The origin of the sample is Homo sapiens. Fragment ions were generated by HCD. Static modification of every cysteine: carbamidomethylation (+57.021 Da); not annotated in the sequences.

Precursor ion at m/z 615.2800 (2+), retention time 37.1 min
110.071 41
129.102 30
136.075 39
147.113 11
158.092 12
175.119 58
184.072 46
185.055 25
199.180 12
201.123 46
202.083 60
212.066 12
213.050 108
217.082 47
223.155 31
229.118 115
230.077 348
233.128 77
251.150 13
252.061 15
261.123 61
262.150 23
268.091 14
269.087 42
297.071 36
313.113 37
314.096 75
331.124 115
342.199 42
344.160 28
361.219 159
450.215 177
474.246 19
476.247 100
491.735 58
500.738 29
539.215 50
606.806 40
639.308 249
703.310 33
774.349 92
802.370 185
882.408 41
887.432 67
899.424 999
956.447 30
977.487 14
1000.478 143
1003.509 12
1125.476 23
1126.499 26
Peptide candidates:
1) NDTPYYDVSR: very likely
Modified residues: none
Chemical formula: C53H76N14O20
Calculated monoisotopic mass: 1228.5360 Da
Matched intensity: 77%
From protein: VIP peptides (VIP, P01282)
Protein positions: 68-77
Explained peaks: 136.075 (imm(Y)), 158.092 (y1-NH3+), 175.119 (y1+), 202.083 (a2+), 212.066 (b2-H2O+), 213.050 (b2-NH3+), 217.082 (internal DT), 230.077 (b2+), 233.128 (internal PY-CO), 261.123 (internal PY), 262.150 (y2+), 313.113 (b3-H2O+), 314.096 (b3-NH3+), 331.124 (b3+), 361.219 (y3+), 450.215 (y7++), 476.247 (y4+), 491.735 (y8-H2O++), 500.738 (y8++), 539.215 (internal PYYD), 639.308 (y5+), 802.370 (y6+), 899.424 (y7+), 1000.478 (y8+)